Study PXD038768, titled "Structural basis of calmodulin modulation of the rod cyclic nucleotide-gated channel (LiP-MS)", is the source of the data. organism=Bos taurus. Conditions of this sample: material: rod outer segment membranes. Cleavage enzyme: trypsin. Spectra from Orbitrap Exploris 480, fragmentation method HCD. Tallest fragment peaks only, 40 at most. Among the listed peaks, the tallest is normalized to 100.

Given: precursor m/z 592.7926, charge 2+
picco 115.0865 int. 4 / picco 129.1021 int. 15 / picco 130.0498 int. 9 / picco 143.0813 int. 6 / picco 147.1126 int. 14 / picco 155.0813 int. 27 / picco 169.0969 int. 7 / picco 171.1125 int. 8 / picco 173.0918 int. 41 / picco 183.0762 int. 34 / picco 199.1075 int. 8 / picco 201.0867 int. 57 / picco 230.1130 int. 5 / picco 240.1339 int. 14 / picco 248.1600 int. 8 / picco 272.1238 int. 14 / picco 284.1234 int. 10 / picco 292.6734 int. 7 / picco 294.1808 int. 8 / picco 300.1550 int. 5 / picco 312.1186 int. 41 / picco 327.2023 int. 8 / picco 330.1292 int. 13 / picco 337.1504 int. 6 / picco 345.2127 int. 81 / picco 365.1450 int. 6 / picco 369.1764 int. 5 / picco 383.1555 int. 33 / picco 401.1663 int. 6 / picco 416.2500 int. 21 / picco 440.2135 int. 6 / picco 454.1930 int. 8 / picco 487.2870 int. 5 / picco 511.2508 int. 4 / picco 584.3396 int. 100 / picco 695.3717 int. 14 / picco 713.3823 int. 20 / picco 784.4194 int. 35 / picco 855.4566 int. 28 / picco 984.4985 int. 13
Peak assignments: 115.09 internal-AA-CO, 129.10 y1-H2O, 143.08 internal-AA, 147.11 y1, 169.10 internal-PA, 171.11 internal-PT-CO, 173.09 a2, 183.08 b2-H2O, 199.11 internal-PT, 201.09 b2, 240.13 internal-PAA, 248.16 y2, 272.12 internal-AEA, 292.67 y6 2+, 312.12 b3-H2O, 327.20 y3-H2O, 330.13 b3, 345.21 y3, 369.18 internal-AAEP, 383.16 b4-H2O, 401.17 b4, 416.25 y4, 454.19 b5-H2O, 487.29 y5, 584.34 y6, 695.37 y7-H2O, 713.38 y7, 784.42 y8, 855.46 y9, 984.50 y10
Leading candidate: EAEAAEPAAPTK
Estimated confidence: 0.99
Molecular formula: C50H81N13O20
Calculated mass: 1183.5721 Da
Matched intensity: 89%
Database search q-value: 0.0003
Source protein: Brain acid soluble protein 1 (BASP1, P80724)
Species: Bos taurus
Measured neutral mass: 1183.571 Da
Stretches of unproven order: E1-A2